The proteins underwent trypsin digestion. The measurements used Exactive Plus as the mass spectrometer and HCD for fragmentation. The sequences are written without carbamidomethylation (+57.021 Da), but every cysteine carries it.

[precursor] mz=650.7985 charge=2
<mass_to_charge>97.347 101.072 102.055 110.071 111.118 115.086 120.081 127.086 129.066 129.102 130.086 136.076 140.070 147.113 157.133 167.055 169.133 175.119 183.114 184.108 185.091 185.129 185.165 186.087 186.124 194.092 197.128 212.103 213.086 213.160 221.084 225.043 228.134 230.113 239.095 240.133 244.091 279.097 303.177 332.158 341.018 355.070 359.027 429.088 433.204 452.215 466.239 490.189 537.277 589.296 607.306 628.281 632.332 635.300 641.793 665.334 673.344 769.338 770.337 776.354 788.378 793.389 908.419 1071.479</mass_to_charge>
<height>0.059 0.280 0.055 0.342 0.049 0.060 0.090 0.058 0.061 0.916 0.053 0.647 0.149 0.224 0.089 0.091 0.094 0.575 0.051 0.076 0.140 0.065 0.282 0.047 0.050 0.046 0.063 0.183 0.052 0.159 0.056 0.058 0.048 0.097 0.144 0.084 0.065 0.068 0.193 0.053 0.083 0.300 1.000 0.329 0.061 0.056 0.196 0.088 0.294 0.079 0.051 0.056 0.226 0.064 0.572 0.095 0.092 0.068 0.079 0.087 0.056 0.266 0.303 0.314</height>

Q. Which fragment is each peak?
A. 175.12 = y1+ | 303.18 = y2+ | 466.24 = y3+ | 537.28 = y4+ | 665.33 = y5+ | 793.39 = y6+ | 908.42 = y7+ | 1071.48 = y8+ | 230.11 = b2+ | 212.10 = b2-H2O+ | 213.09 = b2-NH3+ | 490.19 = b4-H2O+ | 101.07 = a1+ | 641.79 = precursor-H2O++ | 136.08 = Imm-Y

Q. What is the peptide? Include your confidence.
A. QTYDQQAYQR (confidence 0.99)

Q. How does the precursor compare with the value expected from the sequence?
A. The theoretical value, m/z 650.7995, yields a relative error of -1.5 ppm.